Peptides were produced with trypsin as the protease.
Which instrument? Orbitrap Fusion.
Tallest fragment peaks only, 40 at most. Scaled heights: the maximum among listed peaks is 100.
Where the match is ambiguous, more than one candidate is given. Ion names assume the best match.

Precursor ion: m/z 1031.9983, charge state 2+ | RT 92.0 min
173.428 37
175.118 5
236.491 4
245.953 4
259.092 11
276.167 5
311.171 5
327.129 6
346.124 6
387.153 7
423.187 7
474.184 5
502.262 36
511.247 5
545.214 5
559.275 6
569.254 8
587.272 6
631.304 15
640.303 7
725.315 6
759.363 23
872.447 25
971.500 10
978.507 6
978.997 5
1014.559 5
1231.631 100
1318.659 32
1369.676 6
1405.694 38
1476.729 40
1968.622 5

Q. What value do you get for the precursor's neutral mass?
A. First m/z − 1.00728, then × 2: 2061.982 Da.

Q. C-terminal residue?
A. That is arginine (R).

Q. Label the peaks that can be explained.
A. 175.118: y1 +R | 276.167: y2 +T | 502.262: y4 +PE | 631.304: y5 +E | 759.363: y6 +Q | 872.447: y7 +I | 1231.631: y10 +PYV | 1318.659: y11 +S | 1405.694: y12 +S | 1476.729: y13 +A | 387.153: b4 | 474.184: b5 +S | 587.272: b6 +I | 559.275: y9-NH3++ | 569.254: b6-H2O | 259.092: internal EE | 346.124: internal EES

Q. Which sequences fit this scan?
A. GAEESIASSPYVIQEPETR, probability 99%

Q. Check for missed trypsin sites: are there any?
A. It has none.